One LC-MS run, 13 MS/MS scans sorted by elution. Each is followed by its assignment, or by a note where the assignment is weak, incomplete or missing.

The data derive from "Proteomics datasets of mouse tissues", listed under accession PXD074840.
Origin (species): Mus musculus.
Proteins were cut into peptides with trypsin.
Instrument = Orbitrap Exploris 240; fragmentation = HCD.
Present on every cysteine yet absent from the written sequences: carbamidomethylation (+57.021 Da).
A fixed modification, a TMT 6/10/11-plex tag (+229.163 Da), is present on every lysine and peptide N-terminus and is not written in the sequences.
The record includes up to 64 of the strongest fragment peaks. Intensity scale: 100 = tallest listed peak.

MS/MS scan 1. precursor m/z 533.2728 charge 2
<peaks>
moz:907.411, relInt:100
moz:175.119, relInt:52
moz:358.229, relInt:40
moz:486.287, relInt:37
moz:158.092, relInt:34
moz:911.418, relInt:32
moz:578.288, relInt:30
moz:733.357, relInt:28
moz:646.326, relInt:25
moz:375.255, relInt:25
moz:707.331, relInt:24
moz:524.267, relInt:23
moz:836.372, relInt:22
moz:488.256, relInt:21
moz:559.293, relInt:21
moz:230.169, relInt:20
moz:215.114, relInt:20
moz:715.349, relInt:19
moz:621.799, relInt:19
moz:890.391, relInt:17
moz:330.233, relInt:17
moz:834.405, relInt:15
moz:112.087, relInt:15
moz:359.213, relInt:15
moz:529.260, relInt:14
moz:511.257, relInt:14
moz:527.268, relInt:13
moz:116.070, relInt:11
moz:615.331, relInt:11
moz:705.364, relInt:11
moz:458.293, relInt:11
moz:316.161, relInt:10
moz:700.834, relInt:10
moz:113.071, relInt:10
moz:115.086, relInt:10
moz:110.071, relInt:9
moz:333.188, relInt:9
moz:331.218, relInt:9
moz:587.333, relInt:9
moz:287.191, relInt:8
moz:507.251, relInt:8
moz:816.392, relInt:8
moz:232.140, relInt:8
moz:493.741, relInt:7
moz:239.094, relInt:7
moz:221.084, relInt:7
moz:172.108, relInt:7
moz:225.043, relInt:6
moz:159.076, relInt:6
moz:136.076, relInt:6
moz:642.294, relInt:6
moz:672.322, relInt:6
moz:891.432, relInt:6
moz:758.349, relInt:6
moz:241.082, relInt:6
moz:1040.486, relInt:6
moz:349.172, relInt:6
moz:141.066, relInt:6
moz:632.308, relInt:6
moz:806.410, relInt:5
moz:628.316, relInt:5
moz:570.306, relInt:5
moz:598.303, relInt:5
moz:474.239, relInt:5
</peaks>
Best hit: EEGSSTAR (45%) / EEGSTSAR (5%)
The order of two neighbouring residues is in doubt.
Interpreted peaks (top candidate):
m/z 112.09: R-NH3 immonium
m/z 158.09: y1-NH3
m/z 175.12: y1
m/z 230.17: tag ion
m/z 331.22: a1
m/z 359.21: b1
m/z 488.26: b2
m/z 524.27: precursor-H2O++
m/z 527.27: b3-H2O
m/z 578.29: y6
m/z 632.31: b4
m/z 707.33: y7
m/z 891.43: b7

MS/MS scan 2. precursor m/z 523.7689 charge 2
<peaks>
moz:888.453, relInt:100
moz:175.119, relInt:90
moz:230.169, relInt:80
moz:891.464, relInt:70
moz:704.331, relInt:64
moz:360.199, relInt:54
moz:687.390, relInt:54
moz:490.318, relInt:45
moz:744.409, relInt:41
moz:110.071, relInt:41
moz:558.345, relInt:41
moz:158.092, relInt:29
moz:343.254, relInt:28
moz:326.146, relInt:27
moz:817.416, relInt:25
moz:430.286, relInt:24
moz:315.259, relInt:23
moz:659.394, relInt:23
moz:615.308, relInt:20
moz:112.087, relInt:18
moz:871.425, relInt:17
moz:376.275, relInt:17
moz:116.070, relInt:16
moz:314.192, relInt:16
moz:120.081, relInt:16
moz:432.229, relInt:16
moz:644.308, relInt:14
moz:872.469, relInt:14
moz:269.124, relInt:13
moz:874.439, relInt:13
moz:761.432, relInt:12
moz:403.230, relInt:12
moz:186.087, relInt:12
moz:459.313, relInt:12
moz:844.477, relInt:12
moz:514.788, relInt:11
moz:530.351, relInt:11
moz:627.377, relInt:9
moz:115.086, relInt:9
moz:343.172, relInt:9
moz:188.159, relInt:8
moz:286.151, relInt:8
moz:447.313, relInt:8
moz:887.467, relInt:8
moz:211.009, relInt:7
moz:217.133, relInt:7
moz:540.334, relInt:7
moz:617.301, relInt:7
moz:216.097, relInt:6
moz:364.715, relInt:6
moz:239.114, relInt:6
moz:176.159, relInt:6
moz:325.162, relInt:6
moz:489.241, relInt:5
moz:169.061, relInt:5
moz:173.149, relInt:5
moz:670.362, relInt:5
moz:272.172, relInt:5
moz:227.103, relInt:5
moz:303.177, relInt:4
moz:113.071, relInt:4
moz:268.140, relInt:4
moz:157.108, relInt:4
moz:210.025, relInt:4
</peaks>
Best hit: not identified

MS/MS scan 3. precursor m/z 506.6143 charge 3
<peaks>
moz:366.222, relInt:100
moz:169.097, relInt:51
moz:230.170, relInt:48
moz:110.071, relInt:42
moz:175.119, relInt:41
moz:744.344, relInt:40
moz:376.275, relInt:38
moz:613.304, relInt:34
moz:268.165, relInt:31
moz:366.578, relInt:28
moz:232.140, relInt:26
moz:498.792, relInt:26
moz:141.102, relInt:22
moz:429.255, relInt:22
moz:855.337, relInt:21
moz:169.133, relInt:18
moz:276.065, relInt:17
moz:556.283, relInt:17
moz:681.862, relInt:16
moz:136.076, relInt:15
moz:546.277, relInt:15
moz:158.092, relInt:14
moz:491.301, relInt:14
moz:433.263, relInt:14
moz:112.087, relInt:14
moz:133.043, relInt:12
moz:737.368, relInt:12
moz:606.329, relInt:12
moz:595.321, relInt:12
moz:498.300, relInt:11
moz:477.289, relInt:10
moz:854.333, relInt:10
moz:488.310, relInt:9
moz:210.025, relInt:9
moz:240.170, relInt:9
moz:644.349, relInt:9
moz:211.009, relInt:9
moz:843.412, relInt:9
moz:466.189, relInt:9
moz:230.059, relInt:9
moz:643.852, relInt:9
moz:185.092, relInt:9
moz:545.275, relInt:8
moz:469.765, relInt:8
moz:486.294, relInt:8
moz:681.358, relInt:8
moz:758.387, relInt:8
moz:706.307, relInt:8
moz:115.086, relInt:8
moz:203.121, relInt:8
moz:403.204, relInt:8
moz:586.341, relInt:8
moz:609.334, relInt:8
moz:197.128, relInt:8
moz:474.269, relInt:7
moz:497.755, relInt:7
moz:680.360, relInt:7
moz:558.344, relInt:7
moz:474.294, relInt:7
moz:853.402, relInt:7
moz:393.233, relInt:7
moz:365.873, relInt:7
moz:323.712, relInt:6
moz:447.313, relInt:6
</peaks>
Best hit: no peptide assigned

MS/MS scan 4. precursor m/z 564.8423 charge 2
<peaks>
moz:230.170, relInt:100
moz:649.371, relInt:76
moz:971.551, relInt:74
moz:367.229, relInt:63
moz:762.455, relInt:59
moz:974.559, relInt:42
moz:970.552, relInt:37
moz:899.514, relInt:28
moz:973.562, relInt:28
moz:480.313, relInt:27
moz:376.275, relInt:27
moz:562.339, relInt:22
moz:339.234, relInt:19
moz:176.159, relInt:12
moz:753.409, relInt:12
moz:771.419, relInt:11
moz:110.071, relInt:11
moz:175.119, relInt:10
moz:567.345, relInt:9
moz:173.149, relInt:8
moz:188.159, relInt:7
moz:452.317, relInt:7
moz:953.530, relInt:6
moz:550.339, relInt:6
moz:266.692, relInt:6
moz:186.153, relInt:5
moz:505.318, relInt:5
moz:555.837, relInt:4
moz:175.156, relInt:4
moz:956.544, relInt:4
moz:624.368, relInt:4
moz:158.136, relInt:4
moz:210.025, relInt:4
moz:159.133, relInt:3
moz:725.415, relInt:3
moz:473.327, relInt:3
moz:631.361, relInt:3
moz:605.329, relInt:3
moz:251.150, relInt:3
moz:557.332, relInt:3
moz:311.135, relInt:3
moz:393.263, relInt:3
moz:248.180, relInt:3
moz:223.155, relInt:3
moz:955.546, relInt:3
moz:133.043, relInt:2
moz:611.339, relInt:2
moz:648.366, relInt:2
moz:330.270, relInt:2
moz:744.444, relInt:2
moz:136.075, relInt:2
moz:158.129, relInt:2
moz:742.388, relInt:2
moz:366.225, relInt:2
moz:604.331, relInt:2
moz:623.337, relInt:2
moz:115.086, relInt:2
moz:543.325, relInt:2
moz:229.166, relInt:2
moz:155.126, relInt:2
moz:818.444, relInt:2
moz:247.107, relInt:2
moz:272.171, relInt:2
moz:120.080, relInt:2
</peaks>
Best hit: unidentified

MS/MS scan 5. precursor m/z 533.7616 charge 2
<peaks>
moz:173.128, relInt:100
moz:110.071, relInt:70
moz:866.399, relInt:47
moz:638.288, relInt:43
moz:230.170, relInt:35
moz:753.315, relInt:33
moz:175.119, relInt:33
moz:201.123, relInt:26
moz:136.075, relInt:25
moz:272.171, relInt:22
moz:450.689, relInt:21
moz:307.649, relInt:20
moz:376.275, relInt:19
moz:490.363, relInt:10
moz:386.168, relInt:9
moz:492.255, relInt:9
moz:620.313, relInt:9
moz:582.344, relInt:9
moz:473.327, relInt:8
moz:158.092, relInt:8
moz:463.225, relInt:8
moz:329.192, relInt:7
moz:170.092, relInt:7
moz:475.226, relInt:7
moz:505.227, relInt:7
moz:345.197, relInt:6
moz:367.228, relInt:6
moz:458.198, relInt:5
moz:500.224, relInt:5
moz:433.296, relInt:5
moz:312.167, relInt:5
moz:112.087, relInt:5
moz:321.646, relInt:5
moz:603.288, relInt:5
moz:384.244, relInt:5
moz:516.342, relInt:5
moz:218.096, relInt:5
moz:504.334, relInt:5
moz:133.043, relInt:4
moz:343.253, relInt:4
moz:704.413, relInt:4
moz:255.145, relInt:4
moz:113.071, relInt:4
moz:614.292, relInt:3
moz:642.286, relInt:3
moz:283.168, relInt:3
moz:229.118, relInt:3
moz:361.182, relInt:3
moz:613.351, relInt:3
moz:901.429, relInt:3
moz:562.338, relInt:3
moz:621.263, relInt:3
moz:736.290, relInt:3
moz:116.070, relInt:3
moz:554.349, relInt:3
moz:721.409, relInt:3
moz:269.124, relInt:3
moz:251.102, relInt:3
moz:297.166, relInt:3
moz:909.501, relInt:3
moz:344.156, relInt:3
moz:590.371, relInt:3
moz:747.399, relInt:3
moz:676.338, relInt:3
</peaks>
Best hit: unassigned

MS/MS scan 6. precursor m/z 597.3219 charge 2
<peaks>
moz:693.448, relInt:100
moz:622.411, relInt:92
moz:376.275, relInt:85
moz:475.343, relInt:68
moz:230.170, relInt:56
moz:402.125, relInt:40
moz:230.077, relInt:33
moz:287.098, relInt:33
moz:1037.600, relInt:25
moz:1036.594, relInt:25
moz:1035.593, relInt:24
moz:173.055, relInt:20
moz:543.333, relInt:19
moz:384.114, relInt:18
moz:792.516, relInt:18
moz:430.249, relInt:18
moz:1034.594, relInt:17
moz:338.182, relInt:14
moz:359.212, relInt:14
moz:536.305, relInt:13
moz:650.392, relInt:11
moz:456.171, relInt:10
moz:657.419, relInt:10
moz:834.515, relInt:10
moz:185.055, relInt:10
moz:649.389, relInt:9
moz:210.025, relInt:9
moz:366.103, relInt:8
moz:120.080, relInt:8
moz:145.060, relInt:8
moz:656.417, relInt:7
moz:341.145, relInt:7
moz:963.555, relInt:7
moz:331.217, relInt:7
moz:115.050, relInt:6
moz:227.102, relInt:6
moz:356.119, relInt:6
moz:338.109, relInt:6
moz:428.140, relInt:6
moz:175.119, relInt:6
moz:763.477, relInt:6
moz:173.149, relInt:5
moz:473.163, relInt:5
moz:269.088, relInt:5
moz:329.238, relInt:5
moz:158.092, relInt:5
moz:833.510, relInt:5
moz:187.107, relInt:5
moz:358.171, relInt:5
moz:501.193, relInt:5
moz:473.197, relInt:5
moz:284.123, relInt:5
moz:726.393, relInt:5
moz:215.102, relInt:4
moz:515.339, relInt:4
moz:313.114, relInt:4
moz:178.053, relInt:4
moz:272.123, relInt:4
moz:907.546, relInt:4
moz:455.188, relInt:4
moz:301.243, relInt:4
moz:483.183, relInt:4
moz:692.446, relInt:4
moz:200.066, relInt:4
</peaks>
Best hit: none found

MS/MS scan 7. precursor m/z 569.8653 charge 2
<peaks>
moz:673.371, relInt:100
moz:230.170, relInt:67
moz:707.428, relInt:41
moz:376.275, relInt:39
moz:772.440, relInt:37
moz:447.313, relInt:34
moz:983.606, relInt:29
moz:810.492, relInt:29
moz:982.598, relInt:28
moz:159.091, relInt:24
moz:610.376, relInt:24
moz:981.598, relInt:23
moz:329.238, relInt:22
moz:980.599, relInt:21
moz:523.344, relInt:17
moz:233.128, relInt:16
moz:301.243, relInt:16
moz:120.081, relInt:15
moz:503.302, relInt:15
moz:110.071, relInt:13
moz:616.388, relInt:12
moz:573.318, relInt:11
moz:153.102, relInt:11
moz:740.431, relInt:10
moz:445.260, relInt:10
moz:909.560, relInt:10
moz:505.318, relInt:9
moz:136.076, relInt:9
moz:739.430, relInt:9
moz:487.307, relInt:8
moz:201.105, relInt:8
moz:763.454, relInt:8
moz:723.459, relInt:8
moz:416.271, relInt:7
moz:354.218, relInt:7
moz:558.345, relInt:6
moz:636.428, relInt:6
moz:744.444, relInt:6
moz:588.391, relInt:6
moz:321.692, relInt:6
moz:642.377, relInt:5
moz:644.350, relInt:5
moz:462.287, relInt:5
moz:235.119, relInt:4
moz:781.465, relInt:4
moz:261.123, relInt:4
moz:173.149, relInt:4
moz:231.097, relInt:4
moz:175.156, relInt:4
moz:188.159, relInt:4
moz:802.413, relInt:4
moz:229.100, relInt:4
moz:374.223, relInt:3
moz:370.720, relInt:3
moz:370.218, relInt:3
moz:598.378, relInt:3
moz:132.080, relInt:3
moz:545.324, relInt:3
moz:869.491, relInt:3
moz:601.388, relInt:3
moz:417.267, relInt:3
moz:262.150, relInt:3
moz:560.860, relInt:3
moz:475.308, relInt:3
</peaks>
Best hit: unknown
A peptide near this m/z would explain some peaks: VTGADVPMPYAK, charge 3, m/z 569.66; its peaks: y1 376.28, y2 447.31, b3 487.31, b4 558.35, y3 610.38, b5 673.37, y4 707.43, b6 772.44, b7 869.49

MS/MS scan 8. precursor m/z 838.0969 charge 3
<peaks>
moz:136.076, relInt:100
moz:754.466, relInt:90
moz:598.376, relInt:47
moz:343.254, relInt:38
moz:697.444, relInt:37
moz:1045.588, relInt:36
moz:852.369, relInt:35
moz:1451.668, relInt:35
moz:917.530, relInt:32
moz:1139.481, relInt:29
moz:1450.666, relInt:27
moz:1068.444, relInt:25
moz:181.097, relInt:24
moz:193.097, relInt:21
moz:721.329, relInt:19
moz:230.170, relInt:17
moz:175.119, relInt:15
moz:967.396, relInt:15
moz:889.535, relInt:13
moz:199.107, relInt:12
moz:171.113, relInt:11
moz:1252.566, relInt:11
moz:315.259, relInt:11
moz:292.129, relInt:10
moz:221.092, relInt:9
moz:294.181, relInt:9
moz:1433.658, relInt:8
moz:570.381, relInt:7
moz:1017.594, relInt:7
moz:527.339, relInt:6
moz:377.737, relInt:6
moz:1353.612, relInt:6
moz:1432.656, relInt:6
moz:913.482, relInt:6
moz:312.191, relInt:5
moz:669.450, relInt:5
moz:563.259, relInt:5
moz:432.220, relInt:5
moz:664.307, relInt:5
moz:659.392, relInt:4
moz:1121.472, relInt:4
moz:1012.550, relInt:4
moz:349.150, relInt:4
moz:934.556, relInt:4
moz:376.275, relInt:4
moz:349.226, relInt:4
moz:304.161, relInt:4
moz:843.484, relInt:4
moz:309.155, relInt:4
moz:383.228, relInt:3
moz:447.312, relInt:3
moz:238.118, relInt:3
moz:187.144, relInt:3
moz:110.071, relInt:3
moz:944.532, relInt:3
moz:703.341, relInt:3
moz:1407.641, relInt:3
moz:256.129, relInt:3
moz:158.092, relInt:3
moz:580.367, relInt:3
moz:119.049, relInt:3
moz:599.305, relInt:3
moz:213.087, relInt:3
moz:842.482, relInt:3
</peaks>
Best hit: unidentified

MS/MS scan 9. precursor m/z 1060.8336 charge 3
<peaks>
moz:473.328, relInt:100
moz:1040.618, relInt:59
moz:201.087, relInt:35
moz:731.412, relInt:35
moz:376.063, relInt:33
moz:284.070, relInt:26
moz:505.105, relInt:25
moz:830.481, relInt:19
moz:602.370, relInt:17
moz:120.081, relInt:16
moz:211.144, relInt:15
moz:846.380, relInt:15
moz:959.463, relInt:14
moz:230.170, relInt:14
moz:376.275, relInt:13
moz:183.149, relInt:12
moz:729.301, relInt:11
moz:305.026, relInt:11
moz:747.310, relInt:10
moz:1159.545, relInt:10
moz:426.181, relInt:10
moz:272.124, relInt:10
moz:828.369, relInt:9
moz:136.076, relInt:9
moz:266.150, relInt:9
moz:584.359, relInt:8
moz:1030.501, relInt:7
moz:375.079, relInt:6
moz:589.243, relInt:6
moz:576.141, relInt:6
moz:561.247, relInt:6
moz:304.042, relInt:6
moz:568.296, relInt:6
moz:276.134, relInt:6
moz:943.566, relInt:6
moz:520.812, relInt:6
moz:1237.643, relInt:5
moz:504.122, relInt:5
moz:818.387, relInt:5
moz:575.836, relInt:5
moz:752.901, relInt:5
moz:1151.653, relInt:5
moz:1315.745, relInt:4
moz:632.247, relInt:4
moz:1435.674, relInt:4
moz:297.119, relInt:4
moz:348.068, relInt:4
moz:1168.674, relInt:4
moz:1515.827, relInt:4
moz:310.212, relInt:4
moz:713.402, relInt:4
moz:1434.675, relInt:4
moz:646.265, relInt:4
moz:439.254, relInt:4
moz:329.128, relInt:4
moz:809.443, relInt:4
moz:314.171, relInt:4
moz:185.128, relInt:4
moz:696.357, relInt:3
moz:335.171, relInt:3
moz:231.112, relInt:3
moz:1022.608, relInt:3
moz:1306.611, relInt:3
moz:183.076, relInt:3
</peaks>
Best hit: not identified

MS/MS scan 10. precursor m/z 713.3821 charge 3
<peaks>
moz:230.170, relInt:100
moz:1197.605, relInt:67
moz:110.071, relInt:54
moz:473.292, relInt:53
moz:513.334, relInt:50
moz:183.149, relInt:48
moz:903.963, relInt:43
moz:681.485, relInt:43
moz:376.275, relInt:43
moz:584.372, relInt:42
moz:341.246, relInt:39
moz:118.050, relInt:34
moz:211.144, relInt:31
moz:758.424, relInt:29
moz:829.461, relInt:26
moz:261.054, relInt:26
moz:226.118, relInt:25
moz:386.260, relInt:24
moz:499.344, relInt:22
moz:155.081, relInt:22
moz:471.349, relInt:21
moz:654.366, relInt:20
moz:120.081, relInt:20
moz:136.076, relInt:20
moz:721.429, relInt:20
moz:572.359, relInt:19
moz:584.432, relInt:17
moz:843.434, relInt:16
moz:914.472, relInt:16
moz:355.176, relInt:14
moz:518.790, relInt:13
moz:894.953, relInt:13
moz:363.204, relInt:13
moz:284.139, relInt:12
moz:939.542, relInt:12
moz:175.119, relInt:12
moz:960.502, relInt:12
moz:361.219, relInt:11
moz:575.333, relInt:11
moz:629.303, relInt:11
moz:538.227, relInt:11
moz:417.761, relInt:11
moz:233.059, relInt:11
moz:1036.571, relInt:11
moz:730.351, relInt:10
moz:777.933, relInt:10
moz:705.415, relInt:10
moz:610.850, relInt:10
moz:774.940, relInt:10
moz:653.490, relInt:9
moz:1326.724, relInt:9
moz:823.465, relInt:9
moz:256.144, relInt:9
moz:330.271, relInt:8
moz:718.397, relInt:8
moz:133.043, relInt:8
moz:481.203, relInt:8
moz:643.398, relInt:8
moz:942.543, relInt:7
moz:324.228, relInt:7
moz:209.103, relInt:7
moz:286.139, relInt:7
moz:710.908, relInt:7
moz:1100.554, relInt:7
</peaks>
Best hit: no peptide assigned

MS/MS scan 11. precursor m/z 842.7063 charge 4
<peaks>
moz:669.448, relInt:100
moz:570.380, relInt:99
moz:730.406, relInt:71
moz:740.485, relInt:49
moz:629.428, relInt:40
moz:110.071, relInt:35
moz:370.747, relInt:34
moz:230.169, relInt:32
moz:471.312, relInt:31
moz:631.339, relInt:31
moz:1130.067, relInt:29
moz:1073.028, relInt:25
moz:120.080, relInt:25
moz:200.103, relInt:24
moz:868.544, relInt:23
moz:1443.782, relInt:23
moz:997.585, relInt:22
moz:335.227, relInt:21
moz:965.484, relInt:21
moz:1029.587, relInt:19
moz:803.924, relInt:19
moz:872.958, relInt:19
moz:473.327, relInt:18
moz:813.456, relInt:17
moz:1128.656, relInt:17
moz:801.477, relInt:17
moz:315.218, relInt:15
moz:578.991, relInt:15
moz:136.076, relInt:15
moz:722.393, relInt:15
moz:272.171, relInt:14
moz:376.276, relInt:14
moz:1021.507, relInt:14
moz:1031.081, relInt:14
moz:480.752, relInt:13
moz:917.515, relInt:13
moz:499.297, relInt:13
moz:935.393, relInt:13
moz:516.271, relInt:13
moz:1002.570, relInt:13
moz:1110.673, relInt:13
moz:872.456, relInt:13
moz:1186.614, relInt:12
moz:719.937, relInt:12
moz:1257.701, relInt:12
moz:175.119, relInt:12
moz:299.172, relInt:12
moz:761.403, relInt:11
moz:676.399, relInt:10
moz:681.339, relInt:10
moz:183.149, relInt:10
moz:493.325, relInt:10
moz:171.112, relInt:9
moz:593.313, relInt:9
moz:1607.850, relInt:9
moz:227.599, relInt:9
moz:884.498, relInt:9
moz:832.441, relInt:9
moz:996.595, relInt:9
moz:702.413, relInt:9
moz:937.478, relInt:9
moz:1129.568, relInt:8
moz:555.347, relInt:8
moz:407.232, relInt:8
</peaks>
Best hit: no reliable match
A peptide near this m/z would explain some peaks: DFTPAAQAAFQKVVAGVAAALAHKYH, charge 4, m/z 843.23; its peaks: b3 593.31, y3 676.40, b5 761.40, y4 813.46, b6 832.44, y5 884.50

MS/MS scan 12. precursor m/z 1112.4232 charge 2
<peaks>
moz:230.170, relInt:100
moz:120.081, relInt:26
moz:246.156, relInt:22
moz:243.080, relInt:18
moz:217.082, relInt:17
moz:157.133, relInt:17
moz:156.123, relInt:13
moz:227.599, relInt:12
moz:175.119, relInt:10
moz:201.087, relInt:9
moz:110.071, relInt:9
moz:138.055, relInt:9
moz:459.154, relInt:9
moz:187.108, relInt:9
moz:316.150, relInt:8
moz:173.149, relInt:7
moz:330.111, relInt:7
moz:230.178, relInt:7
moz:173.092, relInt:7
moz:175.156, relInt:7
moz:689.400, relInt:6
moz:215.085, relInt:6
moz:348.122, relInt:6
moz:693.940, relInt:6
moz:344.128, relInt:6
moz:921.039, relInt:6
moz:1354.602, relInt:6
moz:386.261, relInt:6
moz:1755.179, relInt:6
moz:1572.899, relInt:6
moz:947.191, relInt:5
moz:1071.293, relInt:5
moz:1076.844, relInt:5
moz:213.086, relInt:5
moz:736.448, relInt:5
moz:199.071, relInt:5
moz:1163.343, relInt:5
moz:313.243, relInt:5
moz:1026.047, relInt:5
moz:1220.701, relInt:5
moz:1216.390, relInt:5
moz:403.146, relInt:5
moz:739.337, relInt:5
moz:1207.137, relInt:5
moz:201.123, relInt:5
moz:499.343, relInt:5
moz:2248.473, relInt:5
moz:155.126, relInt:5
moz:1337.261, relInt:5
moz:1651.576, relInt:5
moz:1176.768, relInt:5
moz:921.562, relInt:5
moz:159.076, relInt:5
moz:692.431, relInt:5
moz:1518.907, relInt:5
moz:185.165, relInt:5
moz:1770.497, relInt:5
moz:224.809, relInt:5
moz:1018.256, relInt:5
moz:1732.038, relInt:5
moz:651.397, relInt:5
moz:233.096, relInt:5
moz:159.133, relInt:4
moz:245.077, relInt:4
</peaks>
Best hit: unknown

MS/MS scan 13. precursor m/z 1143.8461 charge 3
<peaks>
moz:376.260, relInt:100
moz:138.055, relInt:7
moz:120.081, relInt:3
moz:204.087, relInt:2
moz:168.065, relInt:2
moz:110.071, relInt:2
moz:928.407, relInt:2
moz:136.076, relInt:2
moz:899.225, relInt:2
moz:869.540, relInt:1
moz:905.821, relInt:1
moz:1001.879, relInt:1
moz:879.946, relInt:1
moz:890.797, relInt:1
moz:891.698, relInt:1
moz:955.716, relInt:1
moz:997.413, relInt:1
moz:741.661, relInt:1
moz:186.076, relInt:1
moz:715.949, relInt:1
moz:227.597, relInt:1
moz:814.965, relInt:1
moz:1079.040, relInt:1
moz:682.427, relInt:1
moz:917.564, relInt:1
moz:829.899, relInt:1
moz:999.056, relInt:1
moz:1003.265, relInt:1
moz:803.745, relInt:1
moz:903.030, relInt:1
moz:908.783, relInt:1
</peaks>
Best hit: no peptide assigned